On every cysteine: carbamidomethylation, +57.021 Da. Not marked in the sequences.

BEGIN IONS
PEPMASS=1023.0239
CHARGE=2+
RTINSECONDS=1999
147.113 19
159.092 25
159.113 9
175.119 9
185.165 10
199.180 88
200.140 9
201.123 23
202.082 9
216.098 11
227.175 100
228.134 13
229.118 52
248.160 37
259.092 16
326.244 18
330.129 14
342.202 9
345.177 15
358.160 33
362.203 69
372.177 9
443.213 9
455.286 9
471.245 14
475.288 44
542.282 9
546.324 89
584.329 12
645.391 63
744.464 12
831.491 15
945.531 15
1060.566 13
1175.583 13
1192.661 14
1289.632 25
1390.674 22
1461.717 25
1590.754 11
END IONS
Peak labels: y1 +K = 147.113 | y2 +T = 248.160 | y3 +N = 362.203 | y4 +L = 475.288 | y5 +A = 546.324 | y6 +V = 645.391 | y7 +V = 744.464 | y8 +S = 831.491 | y9 +N = 945.531 | y10 +D = 1060.566 | y11 +D = 1175.583 | y12 +N = 1289.632 | y13 +T = 1390.674 | y14 +A = 1461.717 | y15 +E = 1590.754 | b2 +LI = 227.175 | b3 +V = 326.244 | b4 +E = 455.286 | b5 +E = 584.329 | y3-NH3 = 345.177 | a2 = 199.180 | internal-LN-CO = 200.140 | internal-VE-CO = 201.123 | internal-NS = 202.082 | internal-TN = 216.098 | internal-LN = 228.134 | internal-VE = 229.118 | internal-EE = 259.092 | internal-EEA = 330.129 | internal-IVE = 342.202 | internal-VEE = 358.160 | internal-IVEE = 471.245
Candidate sequences:
* LIVEEATNDDNSVVALNTK [99%]
Formula: C86H145N23O34; Explained intensity: 91%; Cleavages seen: 17 of 18; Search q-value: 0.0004; Protein: Cell division cycle protein 48 homologue, putative (PF3D7_0619400, C6KT34); Organism: Plasmodium falciparum

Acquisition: Sample: Plasmodium falciparum 3D7. The study asks whether Plasmodium falciparum has a Mediator complex. It identifies interaction partners of the conserved Mediator subunit PfMed31 by co-immunoprecipitation of HA-tagged PfMed31 from parasites, followed by mass spectrometry. Only one pull-down run is deposited. Digested with trypsin. What were the spectra measured on? Q Exactive.